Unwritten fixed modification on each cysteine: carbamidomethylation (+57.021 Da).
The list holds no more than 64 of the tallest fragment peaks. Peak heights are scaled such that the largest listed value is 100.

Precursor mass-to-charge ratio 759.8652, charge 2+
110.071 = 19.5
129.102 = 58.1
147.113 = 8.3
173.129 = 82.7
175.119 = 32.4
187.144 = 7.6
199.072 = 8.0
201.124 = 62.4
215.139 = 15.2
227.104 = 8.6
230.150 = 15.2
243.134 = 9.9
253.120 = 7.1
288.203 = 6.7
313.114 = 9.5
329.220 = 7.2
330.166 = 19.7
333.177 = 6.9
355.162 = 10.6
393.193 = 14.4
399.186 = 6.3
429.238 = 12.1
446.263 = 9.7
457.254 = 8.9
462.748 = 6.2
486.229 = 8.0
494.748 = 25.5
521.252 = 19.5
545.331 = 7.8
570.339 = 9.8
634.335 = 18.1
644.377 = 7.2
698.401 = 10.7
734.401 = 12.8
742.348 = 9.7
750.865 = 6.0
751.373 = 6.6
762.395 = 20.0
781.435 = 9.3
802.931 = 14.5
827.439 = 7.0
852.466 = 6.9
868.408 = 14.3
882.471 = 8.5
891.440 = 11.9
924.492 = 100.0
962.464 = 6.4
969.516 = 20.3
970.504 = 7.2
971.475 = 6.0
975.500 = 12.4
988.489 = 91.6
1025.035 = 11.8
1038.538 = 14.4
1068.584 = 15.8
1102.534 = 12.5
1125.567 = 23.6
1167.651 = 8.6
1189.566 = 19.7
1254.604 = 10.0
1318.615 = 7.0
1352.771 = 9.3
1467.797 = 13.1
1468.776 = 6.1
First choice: SLESNPEQLQAM[Oxidation]R - 99%
PTMs: oxidation on M12
Monoisotopic mass: 1517.7144 Da
Mass error: +0.9 ppm
Intensity explained: 63%
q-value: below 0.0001
Measured neutral mass: 1517.716 Da
Residues the ladder does not order: S1-L2, A11-M12
Annotation:
924.492: y8-64
988.489: y8
173.129: a2
201.124: b2
175.119: y1
494.748: y8(2+)
1125.567: y10-64
762.395: y6
330.166: b3
1189.566: y10
521.252: y4
634.335: y5
215.139: int LE-28
1038.538: y9-64
393.193: y3
1102.534: y9
891.440: y7
355.162: int PEQ
1254.604: y11-64
243.134: int LE
570.339: y5-64
457.254: y4-64
227.104: int PE
827.439: y7-64
1318.615: y11
751.373: prec-18(2+) 13C
399.186: b4-18
462.748: y8-64(2+)
750.865: prec-18(2+)

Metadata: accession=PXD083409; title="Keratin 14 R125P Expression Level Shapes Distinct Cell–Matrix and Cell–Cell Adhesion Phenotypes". The material is from Homo sapiens. Conditions of this sample: material: integrin adhesion complexes from keratinocytes; time: 72 h culture; extract: DTBP-crosslinked integrin adhesion complex isolation, in-gel trypsin digestion. Peptides were generated by digestion with trypsin. The mass spectrometer was Q Exactive HF.